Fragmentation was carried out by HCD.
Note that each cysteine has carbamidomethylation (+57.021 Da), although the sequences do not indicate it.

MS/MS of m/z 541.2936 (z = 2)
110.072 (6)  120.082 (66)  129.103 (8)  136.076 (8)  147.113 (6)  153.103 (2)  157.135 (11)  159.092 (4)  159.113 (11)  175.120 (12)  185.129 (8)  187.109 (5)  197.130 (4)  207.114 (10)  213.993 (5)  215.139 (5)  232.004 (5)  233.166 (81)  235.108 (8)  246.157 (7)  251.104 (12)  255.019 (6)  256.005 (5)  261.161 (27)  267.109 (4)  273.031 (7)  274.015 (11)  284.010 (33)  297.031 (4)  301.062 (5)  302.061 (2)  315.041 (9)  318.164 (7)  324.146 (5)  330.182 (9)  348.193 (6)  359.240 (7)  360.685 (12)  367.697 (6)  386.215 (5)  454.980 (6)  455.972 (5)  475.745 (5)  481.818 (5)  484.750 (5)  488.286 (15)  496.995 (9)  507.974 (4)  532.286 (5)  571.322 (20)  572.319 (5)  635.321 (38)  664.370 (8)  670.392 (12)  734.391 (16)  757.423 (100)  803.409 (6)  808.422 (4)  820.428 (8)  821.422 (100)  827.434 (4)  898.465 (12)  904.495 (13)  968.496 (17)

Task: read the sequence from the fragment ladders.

The precursor at m/z 541.2936 with charge 2+ has a neutral mass of 1080.573 Da.

y ladder, starting at 19.018 for water plus a proton, read from the C-terminus:
y1 175.120: +156.102 = R
y2 246.157: +71.037 = A
y3 359.240: +113.083 = L/I
y4 488.286: +129.046 = E
y5 635.321: +147.035 = M(+15.99)
y6 734.391: +99.070 = V
y7 821.422: +87.031 = S
y8 968.496: +147.074 = F
From the end of the y ladder to the whole peptide (MH+): 113.08 = L/I

Take a proton (1.007) as the start and read the b series from the N-terminus:
b2 261.161: +260.154 = a gap that may be F + L/I (this step gives no order)
b3 348.193: +87.032 = S

Calculated mass 1080.564 Da; matched peptide LFSVM[Oxidation]ELAR. The steps do not tell L from I, so the letters chosen there are not shown by the ladders.

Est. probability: 0.99
Fragment annotation:
120.082: immonium F
157.135: int LA-CO
159.113: int SV-CO
175.120: y1
185.129: int LA
187.109: int SV
207.114: int FS-CO
233.166: a2
235.108: int FS
246.157: y2
261.161: b2
318.164: y5^2
330.182: b3-H2O
348.193: b3
359.240: y3
367.697: y6^2
475.745: y8-H2O^2
484.750: y8^2
488.286: y4
532.286: parent-H2O^2
571.322: y5-CH4SO
635.321: y5
670.392: y6-CH4SO
734.391: y6
757.423: y7-CH4SO
803.409: y7-H2O
821.422: y7
904.495: y8-CH4SO
968.496: y8